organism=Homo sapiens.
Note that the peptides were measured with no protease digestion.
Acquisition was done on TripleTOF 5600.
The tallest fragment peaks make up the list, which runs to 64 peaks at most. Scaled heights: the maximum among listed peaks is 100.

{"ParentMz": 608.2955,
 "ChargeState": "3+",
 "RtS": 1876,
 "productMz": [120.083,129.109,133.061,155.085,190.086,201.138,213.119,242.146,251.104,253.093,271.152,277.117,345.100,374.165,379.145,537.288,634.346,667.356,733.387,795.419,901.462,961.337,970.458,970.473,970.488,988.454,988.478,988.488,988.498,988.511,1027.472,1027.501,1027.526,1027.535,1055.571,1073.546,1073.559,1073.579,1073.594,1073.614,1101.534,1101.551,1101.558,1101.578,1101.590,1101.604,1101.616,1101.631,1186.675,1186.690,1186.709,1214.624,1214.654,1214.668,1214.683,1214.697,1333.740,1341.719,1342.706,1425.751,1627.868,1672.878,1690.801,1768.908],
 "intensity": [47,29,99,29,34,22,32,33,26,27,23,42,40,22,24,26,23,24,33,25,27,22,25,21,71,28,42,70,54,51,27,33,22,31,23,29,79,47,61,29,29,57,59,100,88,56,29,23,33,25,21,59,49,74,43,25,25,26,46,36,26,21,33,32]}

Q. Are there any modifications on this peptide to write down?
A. None to report.

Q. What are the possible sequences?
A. GPQLRDFSSIIQTCSGN, confident

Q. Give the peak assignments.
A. 120.08 is immonium F; 133.06 is y1+; 190.09 is y2+; 277.12 is y3+; 667.36 is b6+; 901.46 is b8+; 970.47 is b9-H2O+; 988.49 is b9+; 1073.58 is a10+; 1101.58 is b10+; 1214.65 is b11+; 1342.71 is b12+; 1425.75 is b13-H2O+; 1690.80 is b16+

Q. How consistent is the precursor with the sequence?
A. Calculated m/z 608.2966 implies an error of -1.8 ppm.

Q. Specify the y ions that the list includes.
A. y1, y2 and y3.

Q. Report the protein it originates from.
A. Syntaxin-12 (STX12, Q86Y82), residues 16 to 32.

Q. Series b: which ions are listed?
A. b6, b8, b9, b10, b11, b12 and b16.